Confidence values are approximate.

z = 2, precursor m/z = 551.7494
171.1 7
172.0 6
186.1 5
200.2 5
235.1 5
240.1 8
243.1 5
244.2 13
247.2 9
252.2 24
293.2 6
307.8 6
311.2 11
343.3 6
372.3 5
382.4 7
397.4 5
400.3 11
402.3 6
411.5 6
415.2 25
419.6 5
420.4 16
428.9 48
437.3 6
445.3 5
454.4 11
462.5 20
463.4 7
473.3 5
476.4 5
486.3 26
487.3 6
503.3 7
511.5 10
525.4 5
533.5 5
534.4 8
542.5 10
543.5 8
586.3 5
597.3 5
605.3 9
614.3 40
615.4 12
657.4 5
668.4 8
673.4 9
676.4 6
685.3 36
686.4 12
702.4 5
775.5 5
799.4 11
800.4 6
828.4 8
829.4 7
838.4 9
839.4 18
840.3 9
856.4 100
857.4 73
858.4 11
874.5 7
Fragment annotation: 235.1 (b2-NH3); 247.2 (y2); 252.2 (b2); 400.3 (b7(2+) or y4-H2O); 415.2 (b3); 428.9 (b8(2+)); 486.3 (b4); 487.3 (b4 iso1); 586.3 (a5); 597.3 (b5-NH3); 614.3 (b5); 615.4 (b5 iso1); 657.4 (a6); 685.3 (b6); 686.4 (b6 iso1); 799.4 (b7); 800.4 (b7 iso1); 828.4 (a8); 838.4 (b8-H2O); 839.4 (b8-NH3); 840.3 (b8-NH3 iso1); 856.4 (b8)
Peptide call: NHYAQANGID
Chance of being right: 0.99
Other contenders: none close
Elemental formula: C46H67N15O17 | Theoretical neutral mass: 1101.4839 Da | Error: +0.3 ppm | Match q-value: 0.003 | Observed mass: 1101.484 Da | Peptide ends: one end was not made by the enzyme | Order not shown by the fragments: N1-H2, I9-D10

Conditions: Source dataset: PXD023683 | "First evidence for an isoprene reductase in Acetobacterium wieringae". Experimental condition: organism: enrichment culture (Acetobacterium wieringae and Comamonas sp.); material: cells; medium: H2/bicarbonate minimal medium; treatment: no isoprene; time: 10 days. Digestion protease: trypsin. Acquisition: HCD on Orbitrap Fusion Lumos. The fragment scans are low resolution (about ±0.5 m/z).